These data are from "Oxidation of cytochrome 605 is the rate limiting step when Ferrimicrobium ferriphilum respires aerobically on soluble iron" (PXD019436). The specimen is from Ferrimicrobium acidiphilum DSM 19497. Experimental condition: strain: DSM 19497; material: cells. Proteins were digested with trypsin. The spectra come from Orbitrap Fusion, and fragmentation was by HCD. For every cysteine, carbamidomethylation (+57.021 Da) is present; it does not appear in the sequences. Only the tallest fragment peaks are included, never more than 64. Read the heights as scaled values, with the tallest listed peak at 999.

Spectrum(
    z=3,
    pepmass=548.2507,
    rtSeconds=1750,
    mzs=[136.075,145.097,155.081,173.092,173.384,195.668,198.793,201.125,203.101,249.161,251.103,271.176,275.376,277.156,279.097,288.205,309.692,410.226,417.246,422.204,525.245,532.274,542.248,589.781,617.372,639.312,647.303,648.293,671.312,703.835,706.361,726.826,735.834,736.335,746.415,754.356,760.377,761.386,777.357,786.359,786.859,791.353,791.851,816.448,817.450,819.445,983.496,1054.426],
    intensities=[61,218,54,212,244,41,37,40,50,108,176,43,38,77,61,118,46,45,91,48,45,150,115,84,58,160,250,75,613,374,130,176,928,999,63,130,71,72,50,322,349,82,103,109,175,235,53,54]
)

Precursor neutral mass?
The value is 1641.730 Da, the product of (m/z − 1.00728) and 3.

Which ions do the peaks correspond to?
136.075 is immonium Y | 145.097 is a2 | 155.081 is b2-H2O | 173.092 is b2 | 271.176 is y2-NH3 | 288.205 is y2 | 417.246 is y3 | 532.274 is y4 | 542.248 is precursor-H2O+++ | 589.781 is y9++ | 639.312 is y10-CH4SO++ | 647.303 is y5 | 671.312 is y10++ | 703.835 is y11-CH4SO++ | 726.826 is y11-H2O++ | 735.834 is y11++ | 736.335 is b6 | 754.356 is y12-CH4SO++ | 777.357 is y12-H2O++ | 786.359 is y12++ | 786.859 is y12++ iso1

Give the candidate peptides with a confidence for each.
ATEYRDM(ox)LDDELR (firm, 99%)

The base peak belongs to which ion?
For m/z 736.335, the assignment is b6: the first 6 residues (ATEYRD), charge 1+.